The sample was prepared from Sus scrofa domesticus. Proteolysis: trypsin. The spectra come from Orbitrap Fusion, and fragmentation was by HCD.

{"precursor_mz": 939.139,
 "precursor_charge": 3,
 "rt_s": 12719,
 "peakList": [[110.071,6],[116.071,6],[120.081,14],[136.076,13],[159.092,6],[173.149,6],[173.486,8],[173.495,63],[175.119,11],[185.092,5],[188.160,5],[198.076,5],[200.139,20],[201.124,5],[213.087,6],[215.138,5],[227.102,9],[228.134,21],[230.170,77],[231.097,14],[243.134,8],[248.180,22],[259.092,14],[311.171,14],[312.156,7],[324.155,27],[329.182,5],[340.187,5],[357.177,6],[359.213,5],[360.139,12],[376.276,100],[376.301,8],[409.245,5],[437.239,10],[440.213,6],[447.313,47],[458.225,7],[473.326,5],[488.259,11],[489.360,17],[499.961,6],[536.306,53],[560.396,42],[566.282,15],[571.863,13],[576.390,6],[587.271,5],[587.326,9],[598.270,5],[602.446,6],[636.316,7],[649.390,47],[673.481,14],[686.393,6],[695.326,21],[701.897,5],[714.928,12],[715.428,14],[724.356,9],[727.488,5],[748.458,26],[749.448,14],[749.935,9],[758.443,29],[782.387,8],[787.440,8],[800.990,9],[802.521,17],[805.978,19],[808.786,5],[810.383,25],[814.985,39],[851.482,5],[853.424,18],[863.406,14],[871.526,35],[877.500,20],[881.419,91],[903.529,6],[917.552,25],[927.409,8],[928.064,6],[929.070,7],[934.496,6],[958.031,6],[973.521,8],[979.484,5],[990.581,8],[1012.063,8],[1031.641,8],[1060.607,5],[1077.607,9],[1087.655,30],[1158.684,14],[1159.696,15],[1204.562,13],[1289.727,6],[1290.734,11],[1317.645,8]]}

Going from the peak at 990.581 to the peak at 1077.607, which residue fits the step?
Peak-to-peak difference 87.026; matches serine (S), residue mass 87.032.

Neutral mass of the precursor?
Mass (neutral) 2814.395 Da, computed as (m/z − 1.00728) × 3.

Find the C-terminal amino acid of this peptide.
Lysine, i.e. K.

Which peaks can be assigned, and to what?
376.276 is y1; 881.419 is b7; 230.170 is intact tag; 536.306 is y2; 649.390 is y3; 324.155 is internal PPE; 748.458 is y4; 810.383 is b6; 695.326 is internal PPEIEE; 877.500 is y5; 853.424 is a7; 566.282 is internal PPEIE; 863.406 is b7-H2O; 136.076 is imm. Y; 1204.562 is b10; 437.239 is internal PPEI; 1077.607 is y7; 1317.645 is b11; 990.581 is y6; 782.387 is a6; 636.316 is b4; 340.187 is internal PEI; 598.270 is internal PEIEE

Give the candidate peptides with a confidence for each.
(tmt)-GYGESSAPPEIEEYSLEVLC(cam)K(tmt) (very high, 99%)

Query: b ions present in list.
b4, b6, b7, b10 and b11.

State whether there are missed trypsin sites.
No site was missed.